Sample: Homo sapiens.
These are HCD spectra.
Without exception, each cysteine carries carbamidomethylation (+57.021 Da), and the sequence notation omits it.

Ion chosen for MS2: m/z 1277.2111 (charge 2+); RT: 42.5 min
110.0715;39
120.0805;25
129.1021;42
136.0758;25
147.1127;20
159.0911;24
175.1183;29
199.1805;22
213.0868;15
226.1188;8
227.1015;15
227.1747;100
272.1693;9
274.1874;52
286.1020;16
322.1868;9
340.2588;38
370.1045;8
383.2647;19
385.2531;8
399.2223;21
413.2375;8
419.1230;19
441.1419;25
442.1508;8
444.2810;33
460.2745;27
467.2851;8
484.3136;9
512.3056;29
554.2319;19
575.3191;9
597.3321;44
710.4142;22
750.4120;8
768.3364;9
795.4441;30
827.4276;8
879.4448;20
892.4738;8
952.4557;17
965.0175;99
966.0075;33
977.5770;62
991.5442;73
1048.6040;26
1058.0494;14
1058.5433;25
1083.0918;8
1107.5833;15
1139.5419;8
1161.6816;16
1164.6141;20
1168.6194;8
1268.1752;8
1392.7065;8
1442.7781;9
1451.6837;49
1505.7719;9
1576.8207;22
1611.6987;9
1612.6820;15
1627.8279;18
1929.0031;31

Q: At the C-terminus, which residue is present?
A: Lysine, i.e. K.

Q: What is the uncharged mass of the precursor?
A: With 1.00728 as the proton mass, (m/z − 1.00728) × 2 = 2552.408 Da.

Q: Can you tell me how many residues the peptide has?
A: It has 25 residues.

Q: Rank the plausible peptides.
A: ILIVGEPGFGQGSHLAPAVIHALEK
ID confidence: 99%

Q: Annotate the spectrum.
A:
imm H: 110.0715
imm F: 120.0805
y(1)-18: 129.1021
y(1): 147.1127
a(2): 199.1805
EP internal: 227.1015
b(2): 227.1747
HLA internal: 322.1868
b(3): 340.2588
LIVG internal: 383.2647
IVGE internal: 399.2223
y(4): 460.2745
y(5): 597.3321
y(6): 710.4142
y(19)(2+): 965.0175
y(9): 977.5770
y(10): 1048.6040
y(21)(2+): 1058.0494
y(21)(2+) 13C: 1058.5433
b(22)(2+): 1083.0918
y(22)(2+): 1107.5833
y(11): 1161.6816
b(12): 1168.6194
b(14): 1392.7065
b(16): 1576.8207
y(19): 1929.0031